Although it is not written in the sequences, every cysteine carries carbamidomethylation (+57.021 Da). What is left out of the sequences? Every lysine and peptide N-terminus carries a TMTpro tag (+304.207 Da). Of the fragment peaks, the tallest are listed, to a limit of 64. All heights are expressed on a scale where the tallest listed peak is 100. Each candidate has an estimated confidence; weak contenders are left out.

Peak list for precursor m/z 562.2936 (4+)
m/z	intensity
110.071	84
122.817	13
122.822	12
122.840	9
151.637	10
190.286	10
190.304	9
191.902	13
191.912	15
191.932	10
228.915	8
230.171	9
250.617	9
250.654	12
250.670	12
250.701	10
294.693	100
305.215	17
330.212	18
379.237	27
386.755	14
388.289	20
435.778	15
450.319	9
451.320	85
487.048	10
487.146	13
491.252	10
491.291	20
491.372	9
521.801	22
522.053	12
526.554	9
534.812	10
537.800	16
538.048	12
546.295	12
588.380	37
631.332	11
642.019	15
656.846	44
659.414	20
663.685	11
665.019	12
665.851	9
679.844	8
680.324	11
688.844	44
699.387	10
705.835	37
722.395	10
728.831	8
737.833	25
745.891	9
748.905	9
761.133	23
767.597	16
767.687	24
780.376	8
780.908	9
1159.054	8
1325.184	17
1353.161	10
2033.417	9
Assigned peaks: {"451.32": "y_1", "588.38": "y_2", "294.69": "y_2++", "659.41": "y_3", "330.21": "y_3++", "386.76": "y_4++", "680.32": "b_8++", "737.83": "b_9++", "379.24": "b_4-H3PO4++", "435.78": "b_5-H3PO4++", "631.33": "b_8-H3PO4++", "688.84": "b_9-H3PO4++", "728.83": "b_9-H2O++", "780.91": "b_11-H3PO4++", "537.80": "precursor-H3PO4++++", "546.30": "precursor-CH4SO++++", "110.07": "imm(H)", "305.22": "cleaved tag", "538.05": "precursor-H3PO4++++ isotope"}
Proposed sequence: RINS(ph)LM(ox)DEDIAHK
How sure: 99%
Also possible: -
Formula: C80[13C]14H159N22[15N]4O32PS
Monoisotopic mass: 2245.1423 Da
Protein match: Glutamate receptor ionotropic, delta-1 (Grid1, Q61627)
Protein's organism: Mus musculus
Neutral mass: 2245.145 Da

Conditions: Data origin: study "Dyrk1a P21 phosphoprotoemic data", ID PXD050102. The sample under study is from Mus musculus. Sample conditions: material: whole brain; time: postnatal day 21; extract: phosphopeptide immunoaffinity enrichment. The protease here was trypsin. Run on Orbitrap Fusion, fragmented with HCD.